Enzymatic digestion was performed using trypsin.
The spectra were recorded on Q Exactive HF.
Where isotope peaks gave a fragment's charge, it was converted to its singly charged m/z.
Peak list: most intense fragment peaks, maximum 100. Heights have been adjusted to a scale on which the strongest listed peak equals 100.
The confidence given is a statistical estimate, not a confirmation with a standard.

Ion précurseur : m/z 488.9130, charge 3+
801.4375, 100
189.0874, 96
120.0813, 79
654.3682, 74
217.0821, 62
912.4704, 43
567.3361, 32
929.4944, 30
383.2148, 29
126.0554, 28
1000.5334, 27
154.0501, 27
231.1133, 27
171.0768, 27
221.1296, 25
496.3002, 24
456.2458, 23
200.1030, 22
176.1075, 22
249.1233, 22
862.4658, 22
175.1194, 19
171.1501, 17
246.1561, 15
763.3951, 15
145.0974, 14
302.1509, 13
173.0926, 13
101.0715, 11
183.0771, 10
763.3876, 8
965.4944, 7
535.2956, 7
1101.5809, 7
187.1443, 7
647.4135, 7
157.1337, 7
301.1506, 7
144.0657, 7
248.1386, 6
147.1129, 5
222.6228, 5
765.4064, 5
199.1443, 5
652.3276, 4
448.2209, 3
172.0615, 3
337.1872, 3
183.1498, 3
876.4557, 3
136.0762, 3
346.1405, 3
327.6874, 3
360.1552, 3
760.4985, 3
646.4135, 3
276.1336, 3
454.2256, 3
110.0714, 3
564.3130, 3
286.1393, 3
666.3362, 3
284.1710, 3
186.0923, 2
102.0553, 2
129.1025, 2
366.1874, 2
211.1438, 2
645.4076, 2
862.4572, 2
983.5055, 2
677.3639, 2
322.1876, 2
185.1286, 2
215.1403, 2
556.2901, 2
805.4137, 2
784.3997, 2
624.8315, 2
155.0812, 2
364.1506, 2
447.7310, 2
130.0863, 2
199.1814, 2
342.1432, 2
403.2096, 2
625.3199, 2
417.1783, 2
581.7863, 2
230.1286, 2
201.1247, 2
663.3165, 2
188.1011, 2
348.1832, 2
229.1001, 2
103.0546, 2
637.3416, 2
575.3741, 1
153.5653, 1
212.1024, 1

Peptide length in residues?
13 residues in total.

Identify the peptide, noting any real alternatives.
1. SEFTAQFSALHAR [confident, 99%]

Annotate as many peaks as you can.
[(801.4375, "y7"), (189.0874, "a2"), (120.0813, "immonium F"), (654.3682, "y6"), (217.0821, "b2"), (912.4704, "y8-NH3"), (567.3361, "y5"), (929.4944, "y8"), (383.2148, "y3"), (1000.5334, "y9"), (231.1133, "FT-H2O internal"), (221.1296, "FT-CO internal"), (496.3002, "y4"), (456.2458, "y8-H2O(2+)"), (200.1030, "AQ internal"), (249.1233, "FT internal"), (175.1194, "y1"), (246.1561, "y2"), (145.0974, "TA-CO internal"), (173.0926, "TA internal"), (101.0715, "immonium Q"), (1101.5809, "y10"), (157.1337, "AL-CO internal"), (301.1506, "TAQ internal"), (248.1386, "QF-CO internal"), (448.2209, "FTAQ internal"), (346.1405, "b3-H2O"), (327.6874, "y6(2+)"), (276.1336, "QF internal"), (110.0714, "immonium H"), (284.1710, "y5(2+)"), (102.0553, "immonium E"), (366.1874, "y3-NH3"), (983.5055, "y9-NH3"), (322.1876, "ALH internal"), (185.1286, "AL internal"), (624.8315, "y11(2+)"), (155.0812, "TA-H2O internal"), (364.1506, "b3"), (637.3416, "y6-NH3")]

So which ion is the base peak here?
mz=801.4375; ion=y7; description=the last 7 residues (FSALHAR), charge 1+